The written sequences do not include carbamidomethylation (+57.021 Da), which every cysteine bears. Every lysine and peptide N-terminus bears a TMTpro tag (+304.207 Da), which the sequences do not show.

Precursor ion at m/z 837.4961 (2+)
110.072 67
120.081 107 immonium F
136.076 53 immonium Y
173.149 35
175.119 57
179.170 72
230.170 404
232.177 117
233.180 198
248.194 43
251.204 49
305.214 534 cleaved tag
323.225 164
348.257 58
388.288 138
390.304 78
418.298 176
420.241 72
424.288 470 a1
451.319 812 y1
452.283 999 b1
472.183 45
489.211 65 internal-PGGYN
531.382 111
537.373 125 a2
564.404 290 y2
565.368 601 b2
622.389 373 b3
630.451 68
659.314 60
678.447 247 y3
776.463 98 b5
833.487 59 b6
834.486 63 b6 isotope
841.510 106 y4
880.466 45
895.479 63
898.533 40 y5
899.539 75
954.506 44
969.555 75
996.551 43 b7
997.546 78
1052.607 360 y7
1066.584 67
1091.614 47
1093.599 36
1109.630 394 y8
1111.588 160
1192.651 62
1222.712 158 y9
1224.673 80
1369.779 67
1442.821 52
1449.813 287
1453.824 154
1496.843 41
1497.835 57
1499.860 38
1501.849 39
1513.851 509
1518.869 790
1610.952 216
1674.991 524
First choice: FLGPGGYNLK (confident)
Theoretical neutral mass: 1672.9798 Da
Error: -1.3 ppm
Share of listed intensity explained: 52%
Backbone bonds with an ion: 8 of 9
Protein match: polyribonucleotide nucleotidyltransferase (PNPT1, A0A9F2RDT2)
Protein's organism: Python bivittatus
Observed mass: 1672.978 Da
Residues the ladder does not order: P4-G5

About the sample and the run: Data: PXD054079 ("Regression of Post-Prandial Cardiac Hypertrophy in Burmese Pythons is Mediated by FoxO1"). Sample organism: Python bivittatus. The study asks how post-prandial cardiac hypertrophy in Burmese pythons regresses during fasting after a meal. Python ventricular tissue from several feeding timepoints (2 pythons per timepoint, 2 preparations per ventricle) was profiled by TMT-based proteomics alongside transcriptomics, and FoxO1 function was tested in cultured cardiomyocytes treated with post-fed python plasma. The sample: material: heart ventricle tissue; mixed: pooled feeding timepoints (TMT multiplex). The peptides come from proteins digested with trypsin. Spectra were acquired on Q Exactive HF-X. Peaks come from MaxQuant's processed lists, in which most multiply charged fragments are given as 1+.